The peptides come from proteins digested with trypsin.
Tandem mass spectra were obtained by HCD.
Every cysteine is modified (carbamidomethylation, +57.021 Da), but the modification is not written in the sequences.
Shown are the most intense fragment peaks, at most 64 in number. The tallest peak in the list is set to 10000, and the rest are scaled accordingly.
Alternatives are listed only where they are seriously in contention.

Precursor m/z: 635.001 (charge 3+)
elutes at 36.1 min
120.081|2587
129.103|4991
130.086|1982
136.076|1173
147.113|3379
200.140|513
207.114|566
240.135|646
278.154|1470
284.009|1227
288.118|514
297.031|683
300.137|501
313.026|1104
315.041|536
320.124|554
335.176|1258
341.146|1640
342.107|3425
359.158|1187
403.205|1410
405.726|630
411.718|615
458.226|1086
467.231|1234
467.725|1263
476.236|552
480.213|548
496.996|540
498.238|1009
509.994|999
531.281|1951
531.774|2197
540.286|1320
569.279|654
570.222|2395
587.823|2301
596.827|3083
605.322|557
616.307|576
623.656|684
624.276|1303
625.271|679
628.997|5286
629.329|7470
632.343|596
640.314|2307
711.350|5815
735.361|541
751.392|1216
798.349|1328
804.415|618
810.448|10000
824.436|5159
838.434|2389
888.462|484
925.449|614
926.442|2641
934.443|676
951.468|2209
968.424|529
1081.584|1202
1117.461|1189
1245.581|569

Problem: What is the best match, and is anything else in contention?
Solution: QVTRHEAEKLAAAYGMK, probability 99%

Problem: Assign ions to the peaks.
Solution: 629.329 [precursor-17^3], 711.350 [y7], 628.997 [precursor-18^3], 824.436 [y8], 129.103 [y1-18], 147.113 [y1], 596.827 [b10^2], 838.434 [y15^2], 640.314 [y6], 587.823 [b10-18^2], 951.468 [b8], 531.774 [b9-17^2], 130.086 [y1-17], 531.281 [b9-18^2], 278.154 [y2], 403.205 [b7-17^2], 540.286 [b9^2], 467.725 [b8-17^2], 335.176 [y3], 467.231 [b8-18^2], 751.392 [b6], 1081.584 [y10], 136.076 [imm. Y], 458.226 [internal EAEK], 498.238 [y4], 934.443 [b8-17], 569.279 [y5], 804.415 [b7-18], 411.718 [b7^2], 632.343 [b11^2], 605.322 [b5-17], 476.236 [b8^2], 200.140 [a2]

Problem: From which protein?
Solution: Ras-related protein Rab-39B (RAB39B, Q96DA2), residues 132 to 148.